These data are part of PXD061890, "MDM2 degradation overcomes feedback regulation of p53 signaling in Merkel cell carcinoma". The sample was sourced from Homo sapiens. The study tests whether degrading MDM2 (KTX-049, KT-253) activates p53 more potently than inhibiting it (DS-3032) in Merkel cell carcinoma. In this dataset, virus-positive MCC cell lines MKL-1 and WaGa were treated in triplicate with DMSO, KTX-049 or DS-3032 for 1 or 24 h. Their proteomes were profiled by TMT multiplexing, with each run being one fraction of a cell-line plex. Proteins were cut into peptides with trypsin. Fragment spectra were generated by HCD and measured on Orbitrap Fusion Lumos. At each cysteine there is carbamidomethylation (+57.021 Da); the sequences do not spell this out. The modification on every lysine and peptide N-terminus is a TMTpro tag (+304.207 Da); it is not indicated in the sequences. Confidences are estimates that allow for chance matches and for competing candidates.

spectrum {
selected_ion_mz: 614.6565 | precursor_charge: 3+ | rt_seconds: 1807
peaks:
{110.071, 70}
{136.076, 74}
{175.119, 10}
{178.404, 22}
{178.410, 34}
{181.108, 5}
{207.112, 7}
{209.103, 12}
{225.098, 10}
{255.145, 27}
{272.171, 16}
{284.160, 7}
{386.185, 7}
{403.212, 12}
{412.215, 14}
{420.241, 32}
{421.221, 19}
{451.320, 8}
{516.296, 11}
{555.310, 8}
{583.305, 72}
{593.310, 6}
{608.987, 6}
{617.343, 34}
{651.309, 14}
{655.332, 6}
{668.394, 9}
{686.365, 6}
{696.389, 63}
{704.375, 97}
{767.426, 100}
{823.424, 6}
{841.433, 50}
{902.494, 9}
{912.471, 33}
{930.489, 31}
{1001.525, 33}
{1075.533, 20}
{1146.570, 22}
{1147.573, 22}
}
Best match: DYIAYAHSTIMPR (prob. 99%)
Precursor error: +0.6 ppm
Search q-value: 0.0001
From protein: DNA replication licensing factor MCM4 (MCM4, P33991)
Protein positions: 689-701
Residues the ladder does not order: none
Peak annotations: Imm-H (110.07); Imm-Y (136.08); y1 (175.12); AH-CO internal (181.11); AH internal (209.10); HS internal (225.10); y2-NH3 (255.15); y2 (272.17); y3-NH3 (386.19); y3 (403.21); y7-H2O++ (412.22); b1 (420.24); y7++ (421.22); y4 (516.30); a2 (555.31); b2 (583.31); y5 (617.34); a3 (668.39); y6-H2O (686.37); b3 (696.39); y6 (704.38); b4 (767.43); y7-H2O (823.42); y7 (841.43); a5 (902.49); y8 (912.47); b5 (930.49); b6 (1001.53); y9 (1075.53); y10 (1146.57); y10 iso1 (1147.57)